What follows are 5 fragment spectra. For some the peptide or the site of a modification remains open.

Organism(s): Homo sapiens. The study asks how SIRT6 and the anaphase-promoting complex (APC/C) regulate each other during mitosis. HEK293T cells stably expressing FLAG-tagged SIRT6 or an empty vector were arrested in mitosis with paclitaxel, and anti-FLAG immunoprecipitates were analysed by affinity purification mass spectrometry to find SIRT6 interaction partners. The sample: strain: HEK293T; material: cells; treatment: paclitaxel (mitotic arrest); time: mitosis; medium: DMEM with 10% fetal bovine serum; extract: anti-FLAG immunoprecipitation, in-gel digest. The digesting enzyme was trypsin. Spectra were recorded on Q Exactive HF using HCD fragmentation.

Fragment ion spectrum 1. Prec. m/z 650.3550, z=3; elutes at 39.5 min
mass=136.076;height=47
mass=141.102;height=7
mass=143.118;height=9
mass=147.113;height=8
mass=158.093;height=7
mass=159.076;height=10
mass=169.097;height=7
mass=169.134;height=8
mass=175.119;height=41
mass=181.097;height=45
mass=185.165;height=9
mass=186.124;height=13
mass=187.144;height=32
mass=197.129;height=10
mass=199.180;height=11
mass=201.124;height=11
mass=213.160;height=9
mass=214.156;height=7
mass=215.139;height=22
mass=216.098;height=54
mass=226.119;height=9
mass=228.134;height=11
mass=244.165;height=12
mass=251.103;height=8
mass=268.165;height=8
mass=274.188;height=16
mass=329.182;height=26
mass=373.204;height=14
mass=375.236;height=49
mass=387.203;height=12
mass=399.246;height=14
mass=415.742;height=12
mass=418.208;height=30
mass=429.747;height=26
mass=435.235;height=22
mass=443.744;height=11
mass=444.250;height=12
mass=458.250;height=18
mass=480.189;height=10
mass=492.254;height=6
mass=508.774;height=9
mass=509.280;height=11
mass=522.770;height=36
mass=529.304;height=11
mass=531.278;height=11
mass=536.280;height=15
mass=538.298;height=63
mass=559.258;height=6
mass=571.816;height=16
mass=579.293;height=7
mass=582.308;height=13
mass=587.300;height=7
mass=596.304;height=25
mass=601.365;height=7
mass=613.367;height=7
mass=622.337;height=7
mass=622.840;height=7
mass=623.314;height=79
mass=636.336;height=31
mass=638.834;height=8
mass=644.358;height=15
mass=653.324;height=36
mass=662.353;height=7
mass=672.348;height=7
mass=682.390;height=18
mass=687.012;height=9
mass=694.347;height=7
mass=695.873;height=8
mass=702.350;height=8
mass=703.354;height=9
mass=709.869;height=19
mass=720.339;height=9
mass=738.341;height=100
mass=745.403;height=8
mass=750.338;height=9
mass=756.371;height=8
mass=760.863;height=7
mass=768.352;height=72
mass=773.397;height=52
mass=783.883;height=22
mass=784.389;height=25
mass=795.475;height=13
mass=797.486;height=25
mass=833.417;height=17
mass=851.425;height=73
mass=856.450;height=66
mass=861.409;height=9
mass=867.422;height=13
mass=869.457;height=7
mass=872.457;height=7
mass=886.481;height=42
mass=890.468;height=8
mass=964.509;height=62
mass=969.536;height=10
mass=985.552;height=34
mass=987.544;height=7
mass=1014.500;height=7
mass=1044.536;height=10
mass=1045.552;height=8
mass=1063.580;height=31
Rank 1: TLVK(cam)NC(cam)IVLIDSTPYR
Reliability: 0.60
Fragment annotation: 175.119 y1 | 435.235 y3 | 536.280 y4 | 623.314 y5 | 738.341 y6 | 851.425 y7 | 964.509 y8 | 1063.580 y9 | 215.139 b2 | 613.367 b5 | 773.397 b6 | 387.203 b6++ | 886.481 b7 | 443.744 b7++ | 985.552 b8 | 158.093 y1-NH3 | 418.208 y3-NH3 | 833.417 y7-H2O | 197.129 b2-H2O | 756.371 b6-NH3 | 869.457 b7-NH3 | 187.144 a2 | 745.403 a6 | 644.358 precursor-H2O+++ | 185.165 internal LV-CO | 213.160 internal LV | 136.076 imm Y | 444.250 b7++ 13C

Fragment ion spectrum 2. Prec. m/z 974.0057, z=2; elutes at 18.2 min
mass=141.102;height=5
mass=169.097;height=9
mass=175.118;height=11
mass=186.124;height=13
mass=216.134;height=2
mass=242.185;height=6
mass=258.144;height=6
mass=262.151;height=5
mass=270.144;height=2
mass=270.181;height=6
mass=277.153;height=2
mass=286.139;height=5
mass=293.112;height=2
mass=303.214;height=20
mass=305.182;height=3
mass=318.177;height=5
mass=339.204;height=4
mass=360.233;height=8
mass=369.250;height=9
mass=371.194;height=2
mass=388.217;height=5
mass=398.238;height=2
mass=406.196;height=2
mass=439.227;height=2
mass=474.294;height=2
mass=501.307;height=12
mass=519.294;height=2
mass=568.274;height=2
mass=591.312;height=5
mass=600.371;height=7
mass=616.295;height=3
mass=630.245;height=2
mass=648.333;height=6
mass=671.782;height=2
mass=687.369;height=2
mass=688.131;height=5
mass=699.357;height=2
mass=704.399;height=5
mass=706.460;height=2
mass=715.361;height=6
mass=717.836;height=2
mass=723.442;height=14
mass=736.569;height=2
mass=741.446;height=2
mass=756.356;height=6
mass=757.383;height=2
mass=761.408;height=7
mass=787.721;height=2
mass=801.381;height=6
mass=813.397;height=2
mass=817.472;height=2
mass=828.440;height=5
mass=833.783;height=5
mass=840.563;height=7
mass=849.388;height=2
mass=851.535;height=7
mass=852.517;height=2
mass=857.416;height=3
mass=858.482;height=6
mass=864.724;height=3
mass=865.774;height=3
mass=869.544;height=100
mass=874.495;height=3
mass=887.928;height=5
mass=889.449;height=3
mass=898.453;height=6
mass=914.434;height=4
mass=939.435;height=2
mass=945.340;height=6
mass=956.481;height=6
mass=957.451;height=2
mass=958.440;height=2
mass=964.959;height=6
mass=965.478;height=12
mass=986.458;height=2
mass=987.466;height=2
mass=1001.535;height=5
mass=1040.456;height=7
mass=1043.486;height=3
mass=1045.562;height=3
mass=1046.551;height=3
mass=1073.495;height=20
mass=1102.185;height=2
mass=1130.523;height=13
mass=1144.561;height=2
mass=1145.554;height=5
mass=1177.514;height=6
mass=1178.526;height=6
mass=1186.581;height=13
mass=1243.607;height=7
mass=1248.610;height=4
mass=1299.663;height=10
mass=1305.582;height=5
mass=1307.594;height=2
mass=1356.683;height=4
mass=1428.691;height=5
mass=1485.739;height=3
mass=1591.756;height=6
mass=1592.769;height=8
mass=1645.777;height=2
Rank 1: (cam)-GLKYELISETGGSHDKR
Reliability: 0.55
Alternatives: GLK(cam)YELISETGGSHDKR, probability 0.20
The peaks do not settle the modification site.
Fragment annotation (top candidate): 175.118 y1 | 303.214 y2 | 699.357 y6 | 857.416 y8 | 986.458 y9 | 1073.495 y10 | 1186.581 y11 | 1299.663 y12 | 1428.691 y13 | 1591.756 y14 | 519.294 b4 | 648.333 b5 | 761.408 b6 | 874.495 b7 | 339.204 b3-NH3 | 965.478 precursor-NH3++ | 406.196 internal YEL | 987.466 y9 13C | 1592.769 y14 13C

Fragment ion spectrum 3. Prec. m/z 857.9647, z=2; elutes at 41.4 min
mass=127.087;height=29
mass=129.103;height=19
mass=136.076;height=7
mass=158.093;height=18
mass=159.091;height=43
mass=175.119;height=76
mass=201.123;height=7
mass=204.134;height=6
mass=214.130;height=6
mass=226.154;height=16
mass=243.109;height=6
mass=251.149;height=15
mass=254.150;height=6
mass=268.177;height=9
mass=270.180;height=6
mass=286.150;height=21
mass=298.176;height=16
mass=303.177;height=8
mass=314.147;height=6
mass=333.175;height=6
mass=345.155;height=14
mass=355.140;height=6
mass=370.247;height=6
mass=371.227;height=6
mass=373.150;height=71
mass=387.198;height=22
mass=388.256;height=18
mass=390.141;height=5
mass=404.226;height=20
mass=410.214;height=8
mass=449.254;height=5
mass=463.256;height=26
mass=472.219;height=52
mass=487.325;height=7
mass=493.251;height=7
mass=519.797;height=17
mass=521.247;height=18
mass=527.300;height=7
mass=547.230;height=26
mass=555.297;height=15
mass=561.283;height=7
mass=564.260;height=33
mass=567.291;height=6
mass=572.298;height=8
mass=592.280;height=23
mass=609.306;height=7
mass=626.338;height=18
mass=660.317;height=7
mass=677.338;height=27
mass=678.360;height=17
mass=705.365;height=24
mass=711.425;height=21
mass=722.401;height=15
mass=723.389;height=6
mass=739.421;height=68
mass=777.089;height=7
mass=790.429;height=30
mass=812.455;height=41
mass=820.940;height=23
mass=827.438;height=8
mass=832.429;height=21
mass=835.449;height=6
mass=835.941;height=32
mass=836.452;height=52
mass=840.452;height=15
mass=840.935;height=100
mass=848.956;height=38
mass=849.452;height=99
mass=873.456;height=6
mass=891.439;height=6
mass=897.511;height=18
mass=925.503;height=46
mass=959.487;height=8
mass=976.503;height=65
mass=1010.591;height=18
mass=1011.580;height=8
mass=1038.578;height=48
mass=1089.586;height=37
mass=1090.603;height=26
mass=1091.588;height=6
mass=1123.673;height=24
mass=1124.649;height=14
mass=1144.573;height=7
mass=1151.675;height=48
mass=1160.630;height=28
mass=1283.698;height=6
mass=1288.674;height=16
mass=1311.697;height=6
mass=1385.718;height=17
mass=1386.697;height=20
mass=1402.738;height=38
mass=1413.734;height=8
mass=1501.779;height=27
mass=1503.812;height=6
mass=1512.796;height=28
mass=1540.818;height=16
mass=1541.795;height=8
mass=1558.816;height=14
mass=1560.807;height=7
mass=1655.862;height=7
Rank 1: (cam)-RVNQAIWLLC(cam)TGAR
Reliability: 0.90
PTMs: carbamidomethylation on the N-terminus and carbamidomethylation on C10; Chemical formula: C74H123N25O20S; Matched intensity: 56%; Bond coverage: 12 of 13; Order not shown by the fragments: G12-A13
Fragment annotation: 175.119 y1 | 303.177 y3 | 404.226 y4 | 564.260 y5 | 677.338 y6 | 790.429 y7 | 976.503 y8 | 1089.586 y9 | 1160.630 y10 | 1288.674 y11 | 1402.738 y12 | 1501.779 y13 | 214.130 b1 | 555.297 b4 | 626.338 b5 | 739.421 b6 | 925.503 b7 | 463.256 b7++ | 1038.578 b8 | 519.797 b8++ | 1151.675 b9 | 1311.697 b10 | 1540.818 b13 | 158.093 y1-NH3 | 286.150 y3-NH3 | 387.198 y4-NH3 | 547.230 y5-NH3 | 660.317 y6-NH3 | 959.487 y8-NH3 | 572.298 y10-NH3++ | 1385.718 y12-NH3 | 410.214 b3-NH3 | 609.306 b5-NH3 | 722.401 b6-NH3 | 711.425 a6 | 897.511 a7 | 1010.591 a8 | 1123.673 a9 | 1283.698 a10 | 848.956 precursor-H2O++ | 849.452 precursor-NH3++ | 243.109 internal NQ | 314.147 internal NQA | 390.141 internal C(cam)TGA | 159.091 imm W

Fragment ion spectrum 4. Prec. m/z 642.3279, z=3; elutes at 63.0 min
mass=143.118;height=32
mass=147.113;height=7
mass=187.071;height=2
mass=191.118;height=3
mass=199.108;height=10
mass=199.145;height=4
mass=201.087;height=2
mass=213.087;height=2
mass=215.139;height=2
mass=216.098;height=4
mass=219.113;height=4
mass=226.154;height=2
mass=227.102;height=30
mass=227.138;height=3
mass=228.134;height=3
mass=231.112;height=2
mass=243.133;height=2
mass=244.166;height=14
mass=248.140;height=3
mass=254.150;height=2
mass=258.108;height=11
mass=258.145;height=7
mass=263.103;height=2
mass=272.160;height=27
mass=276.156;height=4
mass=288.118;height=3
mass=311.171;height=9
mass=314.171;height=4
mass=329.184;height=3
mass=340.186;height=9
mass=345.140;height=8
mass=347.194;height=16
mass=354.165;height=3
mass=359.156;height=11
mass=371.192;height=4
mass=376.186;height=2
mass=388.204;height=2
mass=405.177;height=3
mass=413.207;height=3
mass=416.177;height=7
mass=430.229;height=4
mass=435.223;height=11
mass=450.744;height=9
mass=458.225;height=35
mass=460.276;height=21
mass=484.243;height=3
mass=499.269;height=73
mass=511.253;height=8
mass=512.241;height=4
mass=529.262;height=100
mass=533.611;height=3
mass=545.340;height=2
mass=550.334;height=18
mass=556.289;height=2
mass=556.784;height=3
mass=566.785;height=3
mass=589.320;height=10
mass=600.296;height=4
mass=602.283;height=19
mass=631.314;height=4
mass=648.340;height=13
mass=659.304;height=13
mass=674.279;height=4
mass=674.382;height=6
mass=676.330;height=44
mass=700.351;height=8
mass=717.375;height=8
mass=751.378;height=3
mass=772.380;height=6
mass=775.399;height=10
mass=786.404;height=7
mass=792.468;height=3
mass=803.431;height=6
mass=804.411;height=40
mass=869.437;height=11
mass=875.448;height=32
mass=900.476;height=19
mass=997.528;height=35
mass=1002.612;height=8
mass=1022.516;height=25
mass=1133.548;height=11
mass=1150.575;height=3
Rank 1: (cam)-ITGEAFVQFASQELAEK
Reliability: 0.75
Fragment annotation: 147.113 y1 | 276.156 y2 | 347.194 y3 | 460.276 y4 | 589.320 y5 | 717.375 y6 | 804.411 y7 | 875.448 y8 | 1022.516 y9 | 1150.575 y10 | 272.160 b2 | 329.184 b3 | 458.225 b4 | 529.262 b5 | 676.330 b6 | 775.399 b7 | 258.145 y2-H2O | 700.351 y6-NH3 | 786.404 y7-H2O | 1133.548 y10-NH3 | 566.785 y10-H2O++ | 254.150 b2-H2O | 311.171 b3-H2O | 511.253 b5-H2O | 143.118 a1 | 244.166 a2 | 430.229 a4 | 648.340 a6 | 187.071 internal GE | 191.118 internal AF-CO | 201.087 internal EA | 215.139 internal EL-CO | 216.098 internal SQ | 219.113 internal AF | 228.134 internal VQ | 243.133 internal EL | 258.108 internal QE | 288.118 internal TGE | 314.171 internal ELA | 345.140 internal SQE | 359.156 internal TGEA | 371.192 internal QEL | 405.177 internal GEAF | 416.177 internal ASQE

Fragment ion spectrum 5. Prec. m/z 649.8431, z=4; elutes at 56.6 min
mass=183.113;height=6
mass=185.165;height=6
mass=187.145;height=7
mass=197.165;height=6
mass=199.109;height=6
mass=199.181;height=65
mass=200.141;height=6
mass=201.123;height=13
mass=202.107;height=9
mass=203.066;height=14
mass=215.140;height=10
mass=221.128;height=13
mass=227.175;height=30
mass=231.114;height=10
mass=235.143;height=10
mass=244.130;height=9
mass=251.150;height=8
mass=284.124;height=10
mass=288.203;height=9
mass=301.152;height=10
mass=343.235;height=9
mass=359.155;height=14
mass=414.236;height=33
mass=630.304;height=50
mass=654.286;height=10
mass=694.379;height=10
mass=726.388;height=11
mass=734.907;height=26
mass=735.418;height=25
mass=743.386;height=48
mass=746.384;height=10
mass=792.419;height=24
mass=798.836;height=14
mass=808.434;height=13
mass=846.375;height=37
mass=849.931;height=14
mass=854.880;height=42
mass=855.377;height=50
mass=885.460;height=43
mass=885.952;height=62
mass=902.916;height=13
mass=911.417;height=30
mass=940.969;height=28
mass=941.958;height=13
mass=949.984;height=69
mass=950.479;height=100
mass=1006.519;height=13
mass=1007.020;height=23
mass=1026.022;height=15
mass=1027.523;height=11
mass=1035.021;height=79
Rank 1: ILDSVGIEADDDRLNKVISELN(-nh3)GK
Reliability: 0.70
Fragment annotation: 301.152 y3 | 414.236 y4 | 630.304 y6 | 743.386 y7 | 734.907 y13++ | 792.419 y14++ | 849.931 y15++ | 885.460 y16++ | 949.984 y17++ | 1006.519 y18++ | 1035.021 y19++ | 227.175 b2 | 1027.523 b19++ | 284.124 y3-NH3 | 199.109 y4-NH3++ | 726.388 y13-NH3++ | 940.969 y17-H2O++ | 1026.022 y19-H2O++ | 199.181 a2 | 183.113 internal IS-H2O | 201.123 internal IS | 203.066 internal DS | 244.130 internal SVG | 359.155 internal DSVG | 950.479 y17++ 13C | 1007.020 y18++ 13C